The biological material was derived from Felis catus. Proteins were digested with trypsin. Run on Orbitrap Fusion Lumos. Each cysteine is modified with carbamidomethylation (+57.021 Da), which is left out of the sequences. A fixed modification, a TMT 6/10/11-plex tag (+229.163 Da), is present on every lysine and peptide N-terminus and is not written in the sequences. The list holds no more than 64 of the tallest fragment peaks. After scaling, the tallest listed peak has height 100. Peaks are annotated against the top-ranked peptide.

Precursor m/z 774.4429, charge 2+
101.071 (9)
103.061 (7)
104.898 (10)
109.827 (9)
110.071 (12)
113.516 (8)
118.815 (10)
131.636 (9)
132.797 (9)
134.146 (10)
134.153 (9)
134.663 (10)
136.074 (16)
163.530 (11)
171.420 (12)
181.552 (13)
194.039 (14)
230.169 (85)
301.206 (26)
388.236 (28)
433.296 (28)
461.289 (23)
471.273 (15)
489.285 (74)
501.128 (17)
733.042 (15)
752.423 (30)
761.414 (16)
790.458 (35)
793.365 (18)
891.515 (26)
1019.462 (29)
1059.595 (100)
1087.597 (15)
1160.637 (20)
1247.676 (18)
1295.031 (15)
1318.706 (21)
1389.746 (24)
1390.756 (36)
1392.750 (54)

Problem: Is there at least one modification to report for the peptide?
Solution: No modification to report.

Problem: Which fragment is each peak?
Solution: 433.296 [y2], 790.458 [y6], 1059.595 [y9], 1160.637 [y10], 1247.676 [y11], 301.206 [b1], 388.236 [b2], 489.285 [b3], 471.273 [b3-18], 461.289 [a3], 101.071 [Imm-Q], 230.169 [cleaved tag]

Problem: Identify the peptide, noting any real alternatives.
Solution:
- ASTPATGTAQGK [confident]